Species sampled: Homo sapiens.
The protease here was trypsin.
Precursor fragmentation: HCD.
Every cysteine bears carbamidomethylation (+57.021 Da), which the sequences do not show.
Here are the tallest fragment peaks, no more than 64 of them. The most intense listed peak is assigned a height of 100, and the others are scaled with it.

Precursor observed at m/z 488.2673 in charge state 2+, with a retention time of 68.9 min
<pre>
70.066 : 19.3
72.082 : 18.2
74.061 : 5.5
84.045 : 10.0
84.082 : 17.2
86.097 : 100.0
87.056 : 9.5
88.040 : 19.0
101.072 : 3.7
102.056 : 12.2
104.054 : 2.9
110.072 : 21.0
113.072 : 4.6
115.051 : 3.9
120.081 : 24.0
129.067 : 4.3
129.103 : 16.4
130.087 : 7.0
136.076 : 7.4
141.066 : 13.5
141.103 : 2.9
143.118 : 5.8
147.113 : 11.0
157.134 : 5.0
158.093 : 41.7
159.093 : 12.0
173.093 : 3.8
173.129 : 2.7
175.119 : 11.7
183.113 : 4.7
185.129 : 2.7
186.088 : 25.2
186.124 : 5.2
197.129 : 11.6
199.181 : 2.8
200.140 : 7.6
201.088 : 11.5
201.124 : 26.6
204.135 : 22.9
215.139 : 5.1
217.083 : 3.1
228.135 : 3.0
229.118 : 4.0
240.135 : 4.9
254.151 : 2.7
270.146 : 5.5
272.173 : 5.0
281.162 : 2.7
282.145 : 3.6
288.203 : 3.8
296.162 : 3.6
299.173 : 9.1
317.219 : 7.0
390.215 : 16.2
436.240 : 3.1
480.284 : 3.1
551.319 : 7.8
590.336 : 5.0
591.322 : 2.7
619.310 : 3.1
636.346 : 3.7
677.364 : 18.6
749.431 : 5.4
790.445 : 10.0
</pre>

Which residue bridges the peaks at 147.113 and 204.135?
A difference of 57.022 is observed; it matches glycine (G), residue mass 57.021.

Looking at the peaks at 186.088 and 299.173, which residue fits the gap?
Gap of 113.085 observed, consistent with residue mass 113.084 for leucine or isoleucine (L/I).

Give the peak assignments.
84.08 = imm(K-NH3); 86.10 = imm(L/I); 87.06 = a1+; 129.10 = y1-H2O+; 130.09 = y1-NH3+; 147.11 = y1+; 157.13 = internal AL-CO; 158.09 = a2+; 159.09 = imm(W); 173.13 = internal LS-CO; 183.11 = internal LS-H2O; 185.13 = internal AL; 186.09 = b2+; 186.12 = y2-H2O+; 201.12 = internal LS; 204.14 = y2+; 281.16 = b3-H2O+; 282.15 = b3-NH3+; 299.17 = b3+; 390.22 = y3+; 590.34 = y5+; 677.36 = y6+; 790.45 = y7+

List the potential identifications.
NALSSLWGK
Confidence in the match: 0.99